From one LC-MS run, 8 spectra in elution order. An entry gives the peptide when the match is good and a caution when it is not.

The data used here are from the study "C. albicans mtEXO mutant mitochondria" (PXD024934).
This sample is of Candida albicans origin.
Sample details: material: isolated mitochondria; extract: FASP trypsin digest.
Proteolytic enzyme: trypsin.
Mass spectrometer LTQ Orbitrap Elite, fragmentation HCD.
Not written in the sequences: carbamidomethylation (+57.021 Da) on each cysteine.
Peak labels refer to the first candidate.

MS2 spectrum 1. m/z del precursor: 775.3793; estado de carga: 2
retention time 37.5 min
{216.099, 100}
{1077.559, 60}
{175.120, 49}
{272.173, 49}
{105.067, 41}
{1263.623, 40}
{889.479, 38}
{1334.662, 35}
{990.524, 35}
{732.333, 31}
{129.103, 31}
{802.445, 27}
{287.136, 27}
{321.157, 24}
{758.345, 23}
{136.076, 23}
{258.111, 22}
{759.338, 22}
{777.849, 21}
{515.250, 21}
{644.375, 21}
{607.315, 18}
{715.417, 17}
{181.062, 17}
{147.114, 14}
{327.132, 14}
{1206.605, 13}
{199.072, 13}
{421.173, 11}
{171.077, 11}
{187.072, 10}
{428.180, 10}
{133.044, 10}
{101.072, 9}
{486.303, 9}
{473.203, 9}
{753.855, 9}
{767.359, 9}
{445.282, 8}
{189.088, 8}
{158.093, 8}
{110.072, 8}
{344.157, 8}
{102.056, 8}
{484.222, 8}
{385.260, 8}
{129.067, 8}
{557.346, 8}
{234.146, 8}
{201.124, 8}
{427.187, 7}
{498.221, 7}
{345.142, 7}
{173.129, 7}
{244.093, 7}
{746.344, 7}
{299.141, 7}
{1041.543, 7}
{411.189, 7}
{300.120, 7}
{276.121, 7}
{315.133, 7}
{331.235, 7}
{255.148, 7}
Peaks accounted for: y1 at 175.120 | y2 at 272.173 | y3 at 385.260 | y4 at 486.303 | y5 at 557.346 | y6 at 644.375 | y7 at 715.417 | y8 at 802.445 | y9 at 889.479 | y10 at 990.524 | y11 at 1077.559 | y12 at 1206.605 | y13 at 1263.623 | y14 at 1334.662 | b2 at 216.099 | b3 at 287.136 | b4 at 344.157 | b5 at 473.203 | y1-NH3 at 158.093 | y2-NH3 at 255.148 | b2-NH3 at 199.072 | b4-NH3 at 327.132 | internal AG at 129.067 | internal ST-H2O at 171.077 | internal GE at 187.072 | internal ST at 189.088 | internal AGE at 258.111 | internal STS at 276.121 | internal AGES at 345.142 | Q immonium at 101.072 | E immonium at 102.056
Proposed peptide: SQAGESTSSASATIPR [99%]
Mass error: +3.9 ppm; Bond coverage: 14 of 15; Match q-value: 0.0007; Peptide ends: one end was not made by the enzyme

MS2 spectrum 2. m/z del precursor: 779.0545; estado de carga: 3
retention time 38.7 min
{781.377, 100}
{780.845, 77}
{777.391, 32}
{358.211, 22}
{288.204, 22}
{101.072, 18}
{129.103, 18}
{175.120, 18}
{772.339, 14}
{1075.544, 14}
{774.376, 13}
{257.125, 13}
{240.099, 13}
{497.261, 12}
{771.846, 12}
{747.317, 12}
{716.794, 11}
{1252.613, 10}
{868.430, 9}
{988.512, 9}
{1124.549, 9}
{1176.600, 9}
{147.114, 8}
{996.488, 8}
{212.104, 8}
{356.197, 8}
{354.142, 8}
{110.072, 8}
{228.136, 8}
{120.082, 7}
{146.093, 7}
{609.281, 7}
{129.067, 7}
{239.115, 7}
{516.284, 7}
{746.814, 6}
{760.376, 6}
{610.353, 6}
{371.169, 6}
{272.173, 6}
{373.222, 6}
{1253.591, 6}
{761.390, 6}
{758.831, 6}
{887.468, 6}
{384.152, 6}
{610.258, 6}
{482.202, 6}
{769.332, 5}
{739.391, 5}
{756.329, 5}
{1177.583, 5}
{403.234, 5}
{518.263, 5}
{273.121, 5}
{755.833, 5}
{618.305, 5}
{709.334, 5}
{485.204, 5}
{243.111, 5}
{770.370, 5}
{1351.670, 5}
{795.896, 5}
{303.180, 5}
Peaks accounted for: y1 at 175.120 | y2 at 303.180 | y4 at 497.261 | y5 at 610.353 | y6 at 739.391 | y7 at 868.430 | y8 at 996.488 | y9 at 1124.549 | y10 at 1252.613 | y11 at 1351.670 | b2 at 257.125 | b3 at 371.169 | y13-NH3++ at 795.896 | b2-H2O at 239.115 | b2-NH3 at 240.099 | b3-NH3 at 354.142 | b4-NH3 at 482.202 | b5-H2O at 609.281 | b5-NH3 at 610.258 | b6-NH3 at 709.334 | a1 at 101.072 | internal QQV at 356.197 | H immonium at 110.072
Proposed peptide: QQNQQVQQVQQQEELGHQR picked at isotope +2 [98%]
Bond coverage: 12 of 18; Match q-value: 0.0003

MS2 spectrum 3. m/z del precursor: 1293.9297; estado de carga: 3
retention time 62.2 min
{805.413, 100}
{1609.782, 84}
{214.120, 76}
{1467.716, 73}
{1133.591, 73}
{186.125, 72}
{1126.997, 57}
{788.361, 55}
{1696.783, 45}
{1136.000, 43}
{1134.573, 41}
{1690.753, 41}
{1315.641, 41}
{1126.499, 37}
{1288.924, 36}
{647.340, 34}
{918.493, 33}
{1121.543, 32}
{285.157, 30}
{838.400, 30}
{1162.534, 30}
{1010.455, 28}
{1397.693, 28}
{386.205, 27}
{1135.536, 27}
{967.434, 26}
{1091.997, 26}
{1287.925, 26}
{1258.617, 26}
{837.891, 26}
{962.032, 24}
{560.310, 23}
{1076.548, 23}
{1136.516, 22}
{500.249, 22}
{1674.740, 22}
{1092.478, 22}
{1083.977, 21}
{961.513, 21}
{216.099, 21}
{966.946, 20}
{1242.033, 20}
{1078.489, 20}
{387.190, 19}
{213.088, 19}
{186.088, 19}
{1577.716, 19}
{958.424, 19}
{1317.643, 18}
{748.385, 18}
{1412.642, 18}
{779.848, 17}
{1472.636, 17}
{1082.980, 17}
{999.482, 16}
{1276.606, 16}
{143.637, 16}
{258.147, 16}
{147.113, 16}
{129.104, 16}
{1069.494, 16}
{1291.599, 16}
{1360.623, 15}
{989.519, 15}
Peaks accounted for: y1 at 147.113 | y5 at 560.310 | y6 at 647.340 | y7 at 748.385 | y8 at 805.413 | y9 at 918.493 | y10 at 989.519 | y11 at 1076.548 | y12 at 1133.591 | y14 at 1397.693 | y16 at 1609.782 | y17 at 1696.783 | y32++ at 1690.753 | b2 at 214.120 | b3 at 285.157 | b5 at 500.249 | b9 at 999.482 | b10 at 1162.534 | b14++ at 788.361 | b15++ at 837.891 | b18++ at 967.434 | b20++ at 1092.478 | b21++ at 1136.000 | b23++ at 1242.033 | y1-H2O at 129.104 | y2-H2O at 258.147 | y3-H2O at 386.205 | y3-NH3 at 387.190 | b14-NH3++ at 779.848 | b18-H2O++ at 958.424 | b20-NH3++ at 1083.977 | b21-H2O++ at 1126.997 | b28-H2O++ at 1472.636 | a2 at 186.125 | parent-H2O+++ at 1287.925 | internal AN at 186.088 | internal PD at 213.088 | internal NT at 216.099 | b15++ isotope at 838.400
Proposed peptide: NVANTPQHHYGNQNVGSN[Deamidated]SYSPDTYGSAIGTSGVQEK [80%]

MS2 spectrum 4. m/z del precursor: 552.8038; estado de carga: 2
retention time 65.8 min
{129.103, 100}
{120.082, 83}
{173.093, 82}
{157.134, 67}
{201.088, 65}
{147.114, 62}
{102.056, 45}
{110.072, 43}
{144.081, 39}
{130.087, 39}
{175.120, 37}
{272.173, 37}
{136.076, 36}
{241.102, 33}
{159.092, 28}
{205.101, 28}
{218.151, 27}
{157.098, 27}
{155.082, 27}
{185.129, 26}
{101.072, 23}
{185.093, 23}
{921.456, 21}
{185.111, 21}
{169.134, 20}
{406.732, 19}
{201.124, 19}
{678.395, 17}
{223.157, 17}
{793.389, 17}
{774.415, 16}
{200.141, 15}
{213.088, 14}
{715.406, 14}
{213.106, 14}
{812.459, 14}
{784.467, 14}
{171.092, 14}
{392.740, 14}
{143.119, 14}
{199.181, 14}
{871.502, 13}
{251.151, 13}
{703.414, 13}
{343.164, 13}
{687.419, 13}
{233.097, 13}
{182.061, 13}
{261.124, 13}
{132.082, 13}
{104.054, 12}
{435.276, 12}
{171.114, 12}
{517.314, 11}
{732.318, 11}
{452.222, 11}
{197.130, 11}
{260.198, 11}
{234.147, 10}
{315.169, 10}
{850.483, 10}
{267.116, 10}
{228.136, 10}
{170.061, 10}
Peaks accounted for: y1 at 175.120 | y5 at 517.314 | y7 at 687.419 | y8 at 784.467 | y8++ at 392.740 | y9 at 871.502 | b2 at 233.097 | a2 at 205.101 | M immonium at 104.054
Proposed peptide: TMSPGLSAALR picked at isotope +1 [80%]

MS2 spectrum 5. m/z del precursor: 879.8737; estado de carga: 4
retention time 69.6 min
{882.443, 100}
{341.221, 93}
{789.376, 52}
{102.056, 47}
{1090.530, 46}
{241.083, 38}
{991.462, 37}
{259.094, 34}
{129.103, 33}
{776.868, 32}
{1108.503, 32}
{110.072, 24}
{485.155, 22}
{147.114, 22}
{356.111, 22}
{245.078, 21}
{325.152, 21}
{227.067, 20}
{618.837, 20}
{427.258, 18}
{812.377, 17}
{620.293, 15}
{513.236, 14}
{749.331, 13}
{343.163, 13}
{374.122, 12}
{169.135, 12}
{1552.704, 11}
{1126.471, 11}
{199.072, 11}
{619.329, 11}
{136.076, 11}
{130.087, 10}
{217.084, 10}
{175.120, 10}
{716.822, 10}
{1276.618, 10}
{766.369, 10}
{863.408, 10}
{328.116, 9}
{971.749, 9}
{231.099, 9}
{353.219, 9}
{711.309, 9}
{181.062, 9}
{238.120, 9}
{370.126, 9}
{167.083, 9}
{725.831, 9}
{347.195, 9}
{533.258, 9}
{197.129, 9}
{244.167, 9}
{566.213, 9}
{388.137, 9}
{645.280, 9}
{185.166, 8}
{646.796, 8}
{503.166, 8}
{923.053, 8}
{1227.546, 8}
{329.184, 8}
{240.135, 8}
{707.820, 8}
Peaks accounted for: y4 at 513.236 | y10 at 1227.546 | y13 at 1552.704 | y13++ at 776.868 | y14++ at 812.377 | y24+++ at 971.749 | b2 at 245.078 | b3 at 374.122 | b4 at 503.166 | y19-NH3++ at 1126.471 | b2-H2O at 227.067 | b3-H2O at 356.111 | b4-H2O at 485.155 | a1 at 102.056 | a2 at 217.084 | internal ENV-H2O at 325.152 | internal ENV at 343.163 | internal EEE-H2O at 370.126 | internal EEE at 388.137 | H immonium at 110.072
Proposed peptide: EDEEVEEEKEEEEEEAPVEDKENVEHDEL picked at isotope +2 [90%]
Bond coverage: 8 of 28; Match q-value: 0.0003

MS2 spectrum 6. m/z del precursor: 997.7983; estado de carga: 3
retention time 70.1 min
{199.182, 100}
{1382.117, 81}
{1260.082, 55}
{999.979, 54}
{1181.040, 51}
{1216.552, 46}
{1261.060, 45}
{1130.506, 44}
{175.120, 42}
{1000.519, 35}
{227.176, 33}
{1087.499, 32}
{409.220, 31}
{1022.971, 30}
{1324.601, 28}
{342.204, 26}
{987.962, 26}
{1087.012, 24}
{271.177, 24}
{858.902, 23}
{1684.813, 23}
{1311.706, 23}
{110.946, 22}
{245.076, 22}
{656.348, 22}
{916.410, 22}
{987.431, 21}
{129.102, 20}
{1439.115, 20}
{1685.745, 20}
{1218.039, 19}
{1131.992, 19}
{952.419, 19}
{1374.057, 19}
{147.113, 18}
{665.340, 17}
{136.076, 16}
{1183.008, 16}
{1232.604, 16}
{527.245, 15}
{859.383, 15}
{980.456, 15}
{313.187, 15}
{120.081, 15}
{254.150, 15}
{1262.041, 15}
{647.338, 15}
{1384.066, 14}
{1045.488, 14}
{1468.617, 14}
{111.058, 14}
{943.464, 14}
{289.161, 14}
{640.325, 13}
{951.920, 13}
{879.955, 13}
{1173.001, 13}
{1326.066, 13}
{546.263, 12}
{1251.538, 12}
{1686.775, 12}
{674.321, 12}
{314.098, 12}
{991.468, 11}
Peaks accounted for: y1 at 175.120 | y2 at 289.161 | y4 at 546.263 | y5 at 674.321 | y8 at 1045.488 | y13++ at 858.902 | y14++ at 916.410 | y15++ at 951.920 | y16++ at 987.431 | y17++ at 1022.971 | y18++ at 1087.012 | y19++ at 1130.506 | y20++ at 1181.040 | y21++ at 1216.552 | y22++ at 1260.082 | y23++ at 1324.601 | y24++ at 1382.117 | b2 at 227.176 | b3 at 342.204 | b16 at 1686.775 | y22-NH3++ at 1251.538 | a2 at 199.182 | parent-NH3+++ at 991.468 | internal DE at 245.076 | y15++ isotope at 952.419
Proposed peptide: LLDESATSQAAADRQEEEEELQQENR picked at isotope +2 [99%]
Bond coverage: 18 of 25; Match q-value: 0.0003

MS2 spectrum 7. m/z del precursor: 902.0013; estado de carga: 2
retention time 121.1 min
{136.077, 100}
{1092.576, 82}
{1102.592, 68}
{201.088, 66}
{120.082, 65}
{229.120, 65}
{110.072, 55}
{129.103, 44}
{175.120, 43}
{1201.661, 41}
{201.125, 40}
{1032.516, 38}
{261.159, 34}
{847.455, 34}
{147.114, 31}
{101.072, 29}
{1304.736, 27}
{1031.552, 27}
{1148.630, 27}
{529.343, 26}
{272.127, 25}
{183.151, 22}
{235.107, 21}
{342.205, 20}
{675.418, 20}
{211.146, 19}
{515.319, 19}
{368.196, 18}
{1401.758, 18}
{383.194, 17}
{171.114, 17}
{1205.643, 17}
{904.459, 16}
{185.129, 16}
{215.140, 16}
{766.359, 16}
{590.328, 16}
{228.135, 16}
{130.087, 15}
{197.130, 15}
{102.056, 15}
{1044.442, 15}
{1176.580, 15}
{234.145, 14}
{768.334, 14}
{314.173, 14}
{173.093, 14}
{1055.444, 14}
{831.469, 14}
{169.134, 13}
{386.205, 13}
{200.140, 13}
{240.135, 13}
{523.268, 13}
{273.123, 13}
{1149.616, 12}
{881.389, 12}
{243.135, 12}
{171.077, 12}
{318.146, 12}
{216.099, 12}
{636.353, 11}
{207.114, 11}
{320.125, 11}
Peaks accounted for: y1 at 147.114 | y2 at 261.159 | y6 at 675.418 | y8 at 847.455 | y11 at 1148.630 | b2 at 229.120 | b3 at 342.205 | y1-H2O at 129.103 | y1-NH3 at 130.087 | a2 at 201.125 | E immonium at 102.056
Proposed peptide: VELAELTSIGN[Deamidated]SLTINK [65%]

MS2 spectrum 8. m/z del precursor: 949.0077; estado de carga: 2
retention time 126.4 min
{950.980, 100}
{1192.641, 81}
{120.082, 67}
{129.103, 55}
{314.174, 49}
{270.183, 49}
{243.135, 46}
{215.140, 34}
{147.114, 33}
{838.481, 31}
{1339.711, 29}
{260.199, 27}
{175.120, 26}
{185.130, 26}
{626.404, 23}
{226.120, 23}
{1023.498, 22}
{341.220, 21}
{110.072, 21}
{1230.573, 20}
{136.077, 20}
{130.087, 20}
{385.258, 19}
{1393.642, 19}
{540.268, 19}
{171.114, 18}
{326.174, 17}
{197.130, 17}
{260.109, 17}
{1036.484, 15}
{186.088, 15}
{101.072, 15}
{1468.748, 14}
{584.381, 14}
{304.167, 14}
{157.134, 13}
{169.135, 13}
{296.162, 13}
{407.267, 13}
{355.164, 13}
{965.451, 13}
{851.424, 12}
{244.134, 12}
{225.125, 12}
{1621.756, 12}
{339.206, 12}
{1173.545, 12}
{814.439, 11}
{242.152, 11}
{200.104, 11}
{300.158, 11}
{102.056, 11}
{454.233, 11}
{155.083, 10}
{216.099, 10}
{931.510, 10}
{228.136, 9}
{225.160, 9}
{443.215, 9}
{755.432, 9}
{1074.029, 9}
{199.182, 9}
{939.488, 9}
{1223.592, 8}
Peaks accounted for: y1 at 147.114 | b2 at 215.140 | y1-H2O at 129.103 | y1-NH3 at 130.087 | b2-H2O at 197.130 | parent-H2O++ at 939.488 | E immonium at 102.056 | H immonium at 110.072
Proposed peptide: TLHDHM[Oxidation]SLLRRIMEK picked at isotope +1 [20%] / ANSNPIN[Deamidated]HDELVALFLK picked at isotope +1 [10%]